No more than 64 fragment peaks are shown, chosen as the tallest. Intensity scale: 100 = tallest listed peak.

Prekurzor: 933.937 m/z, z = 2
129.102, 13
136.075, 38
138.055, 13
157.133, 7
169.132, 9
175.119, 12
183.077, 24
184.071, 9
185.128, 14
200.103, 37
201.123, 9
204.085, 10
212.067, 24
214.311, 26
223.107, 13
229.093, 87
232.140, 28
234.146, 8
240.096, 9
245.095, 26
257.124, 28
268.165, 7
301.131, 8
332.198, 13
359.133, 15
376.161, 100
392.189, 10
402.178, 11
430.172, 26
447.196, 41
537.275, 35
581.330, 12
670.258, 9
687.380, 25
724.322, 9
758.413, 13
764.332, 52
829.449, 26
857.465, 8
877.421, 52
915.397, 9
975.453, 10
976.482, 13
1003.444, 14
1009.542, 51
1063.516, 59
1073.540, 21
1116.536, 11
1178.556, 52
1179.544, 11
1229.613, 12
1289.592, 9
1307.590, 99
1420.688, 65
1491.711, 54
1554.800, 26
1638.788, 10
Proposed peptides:
#1 NNFAIEDSVIC[Carbamidomethyl]ATAEGR [0.99]
PTMs: carbamidomethylation on C11; Molecular formula: C77H123N23O29S; Calculated mass: 1865.8578 Da; Bond coverage: 11 of 16; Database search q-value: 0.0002; Species: Dreissena polymorpha
Annotated peaks: {"b3": 376.161, "y12": 1307.590, "b2": 229.093, "y13": 1420.688, "y10": 1063.516, "y14": 1491.711, "y7": 764.332, "y11": 1178.556, "y8": 877.421, "b4": 447.196, "y2": 232.140, "b4-NH3": 430.172, "b2-NH3": 212.067, "b3-NH3": 359.133, "internal AI": 185.128, "y9": 976.482, "internal FAI": 332.198, "y1": 175.119, "y15": 1638.788, "y12-H2O": 1289.592, "internal AI-CO": 157.133}

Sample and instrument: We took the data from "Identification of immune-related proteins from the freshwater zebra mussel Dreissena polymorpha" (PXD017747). The sample under study is from Dreissena polymorpha. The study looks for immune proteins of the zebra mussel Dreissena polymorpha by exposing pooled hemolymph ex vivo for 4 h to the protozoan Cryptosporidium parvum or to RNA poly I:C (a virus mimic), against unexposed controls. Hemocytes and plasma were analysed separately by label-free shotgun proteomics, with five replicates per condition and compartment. Cleaved with trypsin. Mass spectrometer: Q Exactive HF.